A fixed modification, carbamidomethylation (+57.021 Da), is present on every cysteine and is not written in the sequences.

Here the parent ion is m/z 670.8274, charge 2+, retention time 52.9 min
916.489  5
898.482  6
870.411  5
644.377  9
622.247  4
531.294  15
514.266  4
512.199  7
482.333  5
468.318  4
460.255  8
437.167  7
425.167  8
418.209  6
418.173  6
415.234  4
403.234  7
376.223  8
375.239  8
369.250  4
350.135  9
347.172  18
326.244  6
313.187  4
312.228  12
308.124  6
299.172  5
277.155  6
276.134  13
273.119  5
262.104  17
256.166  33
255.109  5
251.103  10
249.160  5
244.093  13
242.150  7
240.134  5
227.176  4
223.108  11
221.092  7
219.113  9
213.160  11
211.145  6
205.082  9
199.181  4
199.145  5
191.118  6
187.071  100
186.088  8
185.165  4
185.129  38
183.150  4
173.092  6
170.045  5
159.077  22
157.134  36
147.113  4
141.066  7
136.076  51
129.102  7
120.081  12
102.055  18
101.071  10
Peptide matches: {"AIAFQLGQSYGEG": "99%"}
Modified residues: none | Precursor error: -0.4 ppm | Intensity explained: 76% | Backbone bonds with an ion: 9 of 12 | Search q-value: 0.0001 | Source protein: Uncharacterized SufE-like protein slr1419 (slr1419, P74523) | Protein positions: 147-159 | Organism: Synechocystis sp. | Neutral mass: 1339.640 Da | Residues whose order the peaks leave open: A1-I2, G7-Q8, E12-G13
Fragment annotation: 187.07 (y2-H2O), 136.08 (imm(Y)), 185.13 (b2), 157.13 (a2), 256.17 (b3), 102.06 (imm(E)), 347.17 (int AFQ), 262.10 (y3), 531.29 (b5), 276.13 (int FQ), 244.09 (y3-H2O), 120.08 (imm(F)), 223.11 (int SY-CO), 251.10 (int SY), 101.07 (imm(Q)), 644.38 (b6), 350.14 (int YGE), 219.11 (int AF), 205.08 (y2), 425.17 (y4), 460.26 (int IAFQ), 186.09 (int GQ), 375.24 (a4), 403.23 (b4), 437.17 (int SYGE), 242.15 (int QL), 221.09 (int YG), 512.20 (y5), 308.12 (int SYG), 191.12 (int AF-CO), 898.48 (b9-H2O), 916.49 (b9), 299.17 (int QLG), 273.12 (int GQS), 255.11 (int GQS-H2O), 622.25 (y6-H2O), 514.27 (b5-NH3)

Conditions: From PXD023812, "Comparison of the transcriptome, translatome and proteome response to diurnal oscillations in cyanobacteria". Biological source: Synechocystis sp. PCC 6803 substr. GT-I. Protease for the digest: trypsin. The instrument was Q Exactive HF, and the fragmentation method was HCD.